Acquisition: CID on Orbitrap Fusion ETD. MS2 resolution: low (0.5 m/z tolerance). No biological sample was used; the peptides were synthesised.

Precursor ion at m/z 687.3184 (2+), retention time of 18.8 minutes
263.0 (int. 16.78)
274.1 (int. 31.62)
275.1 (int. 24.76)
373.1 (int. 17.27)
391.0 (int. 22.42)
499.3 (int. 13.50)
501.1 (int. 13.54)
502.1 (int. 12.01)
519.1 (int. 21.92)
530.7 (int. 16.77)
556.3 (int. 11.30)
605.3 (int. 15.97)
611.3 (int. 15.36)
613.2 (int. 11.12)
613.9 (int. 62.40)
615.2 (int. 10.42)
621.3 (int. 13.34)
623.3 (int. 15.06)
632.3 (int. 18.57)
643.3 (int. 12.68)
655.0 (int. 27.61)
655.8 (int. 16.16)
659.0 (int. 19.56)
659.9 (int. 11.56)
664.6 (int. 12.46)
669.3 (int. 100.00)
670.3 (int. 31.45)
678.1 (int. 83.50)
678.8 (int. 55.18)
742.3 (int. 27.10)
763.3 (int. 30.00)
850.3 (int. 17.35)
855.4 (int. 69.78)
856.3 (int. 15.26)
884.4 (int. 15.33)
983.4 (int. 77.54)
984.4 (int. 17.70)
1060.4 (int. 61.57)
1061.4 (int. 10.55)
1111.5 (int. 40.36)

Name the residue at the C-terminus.
Glutamate [E].

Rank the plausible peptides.
  RVNENELQQDE | high

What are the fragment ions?
y2 = 263.0, y3-H2O = 373.1, y3 = 391.0, b4 = 499.3, y4-H2O = 501.1, y4 = 519.1, b9(2+) = 556.3, b5 = 613.2, b10(2+) = 613.9, y5 = 632.3, parent-H2O(2+) = 678.1, b6 = 742.3, b7 = 855.4, b7 iso1 = 856.3, b8 = 983.4, b8 iso1 = 984.4, b9 = 1111.5

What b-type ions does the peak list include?
b4, b5, b6, b7, b8, b9 and b10.